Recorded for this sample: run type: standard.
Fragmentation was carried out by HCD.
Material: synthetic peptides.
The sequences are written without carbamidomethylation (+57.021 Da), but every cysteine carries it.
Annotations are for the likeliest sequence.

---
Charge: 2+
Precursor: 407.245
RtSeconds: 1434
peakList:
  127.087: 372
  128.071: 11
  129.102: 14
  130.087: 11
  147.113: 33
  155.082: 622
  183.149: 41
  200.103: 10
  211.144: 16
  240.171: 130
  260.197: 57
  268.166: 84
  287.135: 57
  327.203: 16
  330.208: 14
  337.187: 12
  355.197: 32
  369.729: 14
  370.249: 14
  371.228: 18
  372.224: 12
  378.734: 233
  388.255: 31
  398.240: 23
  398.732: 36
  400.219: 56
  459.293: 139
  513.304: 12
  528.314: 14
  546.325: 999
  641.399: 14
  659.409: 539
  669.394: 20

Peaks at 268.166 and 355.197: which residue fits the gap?
Observed 87.031, residue mass 87.032, matched to serine (S).

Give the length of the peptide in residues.
Peptide length = 8 residues.

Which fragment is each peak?
127.087 a2, 129.102 y1-H2O, 130.087 y1-NH3, 147.113 y1, 155.082 b2, 183.149 int(PI-CO), 200.103 int(AQ), 211.144 int(PI), 240.171 a3, 260.197 y2, 268.166 b3, 287.135 int(SAQ), 327.203 a4, 330.208 y6++, 337.187 b4-H2O, 355.197 b4, 369.729 y7-H2O++, 371.228 y3-NH3, 378.734 y7++, 388.255 y3, 398.240 precursor-H2O++, 398.732 precursor-NH3++, 400.219 int(ISAQ), 459.293 y4, 528.314 y5-H2O, 546.325 y5, 641.399 y6-H2O, 659.409 y6

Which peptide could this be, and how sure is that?
GPISAQLK (confidence 0.99)

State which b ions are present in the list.
b2, b3 and b4.

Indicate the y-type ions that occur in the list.
y1, y2, y3, y4, y5, y6 and y7.